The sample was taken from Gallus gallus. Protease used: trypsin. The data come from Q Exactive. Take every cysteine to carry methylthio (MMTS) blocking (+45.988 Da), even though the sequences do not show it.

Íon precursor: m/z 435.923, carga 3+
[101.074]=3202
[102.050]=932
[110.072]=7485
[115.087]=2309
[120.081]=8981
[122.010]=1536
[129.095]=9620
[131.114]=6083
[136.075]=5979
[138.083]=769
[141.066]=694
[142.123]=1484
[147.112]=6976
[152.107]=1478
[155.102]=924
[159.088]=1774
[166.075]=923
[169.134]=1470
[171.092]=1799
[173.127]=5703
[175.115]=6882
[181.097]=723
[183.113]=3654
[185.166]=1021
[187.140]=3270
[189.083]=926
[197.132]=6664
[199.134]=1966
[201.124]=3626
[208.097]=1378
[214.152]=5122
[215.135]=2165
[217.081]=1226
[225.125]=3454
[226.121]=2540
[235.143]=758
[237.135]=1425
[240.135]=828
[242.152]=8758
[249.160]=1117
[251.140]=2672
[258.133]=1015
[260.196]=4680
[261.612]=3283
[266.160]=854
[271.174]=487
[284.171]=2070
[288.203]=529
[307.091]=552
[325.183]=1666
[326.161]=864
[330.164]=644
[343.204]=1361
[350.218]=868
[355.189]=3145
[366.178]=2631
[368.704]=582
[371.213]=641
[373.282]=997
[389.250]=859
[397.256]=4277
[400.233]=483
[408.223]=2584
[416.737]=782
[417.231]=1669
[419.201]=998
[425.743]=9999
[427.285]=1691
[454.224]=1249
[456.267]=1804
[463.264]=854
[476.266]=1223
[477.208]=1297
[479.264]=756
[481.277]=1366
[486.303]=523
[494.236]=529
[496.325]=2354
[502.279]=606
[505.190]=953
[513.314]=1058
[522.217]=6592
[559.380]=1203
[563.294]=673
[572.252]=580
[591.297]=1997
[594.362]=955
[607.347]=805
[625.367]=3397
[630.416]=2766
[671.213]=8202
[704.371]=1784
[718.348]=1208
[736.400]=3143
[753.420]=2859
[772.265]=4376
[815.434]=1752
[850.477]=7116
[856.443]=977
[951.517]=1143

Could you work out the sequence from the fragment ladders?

Precursor: m/z 435.923; charge: 3+; neutral mass: 1304.747 Da.

y ladder (C-terminus first), start = water + proton (19.018):
y1 147.112: +128.094 = K
y2 260.196: +113.084 = L/I
y3 397.256: +137.060 = H
y4 496.325: +99.069 = V
y5 625.367: +129.042 = E
y6 753.420: +128.053 = Q
y7 850.477: +97.057 = P
y8 951.517: +101.040 = T
From the last y ion to the whole peptide (MH+): 354.24 = an open gap

Combined: [gap 354.24]TPQEVHLK. These steps give only the mass of each gap. L stands for leucine or isoleucine, which have the same mass.

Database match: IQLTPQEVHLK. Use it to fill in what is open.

Gap 354.24 -> IQL (354.227)
Whole peptide: calculated 1304.745 Da, measured 1304.747.

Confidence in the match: 99%
Peak identities: imm. H (110.07); y1 (147.11); y3++ (199.13); a2 (214.15); b2-NH3 (225.13); b2 (242.15); y2 (260.20); int VHL (350.22); int EVH (366.18); y6-NH3++ (368.70); y3 (397.26); y7-H2O++ (416.74); y7-NH3++ (417.23); y7++ (425.74); y8++ (476.27); int EVHL (479.26); int QEVH (494.24); y4 (496.33); y5 (625.37); int PQEVHL (704.37); y6-NH3 (736.40); y6 (753.42); y7 (850.48); y8 (951.52)